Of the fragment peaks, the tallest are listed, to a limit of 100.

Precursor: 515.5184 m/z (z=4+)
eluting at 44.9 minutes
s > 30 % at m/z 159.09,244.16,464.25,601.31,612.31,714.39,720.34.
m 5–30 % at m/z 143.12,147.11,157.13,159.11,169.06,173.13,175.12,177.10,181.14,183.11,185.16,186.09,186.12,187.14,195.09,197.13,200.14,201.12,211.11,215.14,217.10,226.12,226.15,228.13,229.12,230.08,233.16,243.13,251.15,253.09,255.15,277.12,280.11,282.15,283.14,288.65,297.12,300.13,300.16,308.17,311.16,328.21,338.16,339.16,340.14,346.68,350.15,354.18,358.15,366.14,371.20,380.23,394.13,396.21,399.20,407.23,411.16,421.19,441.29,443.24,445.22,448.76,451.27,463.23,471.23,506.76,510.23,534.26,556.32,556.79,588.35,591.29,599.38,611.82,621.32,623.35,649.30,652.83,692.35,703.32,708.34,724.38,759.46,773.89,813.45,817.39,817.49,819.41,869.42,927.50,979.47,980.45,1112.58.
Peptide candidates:
1. GNKYWAVQGQNVLHGYPK [0.99]
Modifications: none | Chemical formula: C95H139N27O25 | Mass error: +0.5 ppm | Intensity explained: 43% | Protein match: Interstitial collagenase (MMP1, P03956) | Position in protein: 345-362 | Taxon: Homo sapiens | Neutral mass: 2058.044 Da
Peak assignments: 147.11 y1, 159.09 W immonium, 226.15 y2-H2O, 244.16 y2, 282.15 b3-H2O, 283.14 b3-NH3, 300.13 internal-GQN, 300.16 b3, 308.17 internal-LHG, 358.15 internal-HGY, 399.20 internal-GQNV, 407.23 y3, 421.19 internal-YWA, 445.22 b4-H2O, 463.23 b4, 464.25 y4, 471.23 internal-LHGY, 556.79 y10²⁺, 601.31 y5, 612.31 y11-NH3²⁺, 621.32 a5, 649.30 b5, 692.35 a6, 703.32 b6-NH3, 714.39 y6, 720.34 b6, 813.45 y7, 819.41 b7, 927.50 y8, 1112.58 y10

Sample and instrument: Sample species: Homo sapiens. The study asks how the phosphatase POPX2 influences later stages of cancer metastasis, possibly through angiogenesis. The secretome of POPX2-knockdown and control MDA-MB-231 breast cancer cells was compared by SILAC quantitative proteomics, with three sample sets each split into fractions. The sample: strain: MDA-MB-231; material: conditioned medium (secretome); method: SILAC, Q Exactive. Digest: trypsin. Fragment ions were generated by HCD.